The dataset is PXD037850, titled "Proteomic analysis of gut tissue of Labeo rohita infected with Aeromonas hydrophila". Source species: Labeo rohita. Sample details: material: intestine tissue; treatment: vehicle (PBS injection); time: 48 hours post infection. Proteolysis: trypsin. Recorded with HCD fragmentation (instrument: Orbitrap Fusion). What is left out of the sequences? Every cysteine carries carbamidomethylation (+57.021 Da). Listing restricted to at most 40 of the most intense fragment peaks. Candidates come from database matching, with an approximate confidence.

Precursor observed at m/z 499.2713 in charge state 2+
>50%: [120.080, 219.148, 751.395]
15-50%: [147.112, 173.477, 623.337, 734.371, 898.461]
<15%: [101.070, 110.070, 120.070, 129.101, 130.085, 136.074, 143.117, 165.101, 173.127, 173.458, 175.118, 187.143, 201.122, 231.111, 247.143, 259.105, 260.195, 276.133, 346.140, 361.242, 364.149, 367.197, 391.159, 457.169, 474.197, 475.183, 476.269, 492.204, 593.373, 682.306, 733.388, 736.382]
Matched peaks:
y1 +K	147.112
y2 +I	260.195
y3 +T	361.242
y4 +D	476.269
y5 +F	623.337
y6 +Q	751.395
y7 +F	898.461
b2 +VF	247.143
y1-18	129.101
y1-17	130.085
y6-18	733.388
y6-17	734.371
y6-18(2+)	367.197
a2	219.148
FQ internal	276.133
FDT-18 internal	346.140
FDT internal	364.149
QFD internal	391.159
QFDT internal	492.204
immonium Q	101.070
immonium F	120.080
Shortlist:
1) VFQFDTIK [99%]
Modified residues: none
Theoretical neutral mass: 996.5280 Da
Error: +0.0 ppm
Share of listed intensity explained: 77%
Backbone bonds with an ion: 7 of 7
Precursor neutral mass: 996.528 Da
Stretches of unproven order: none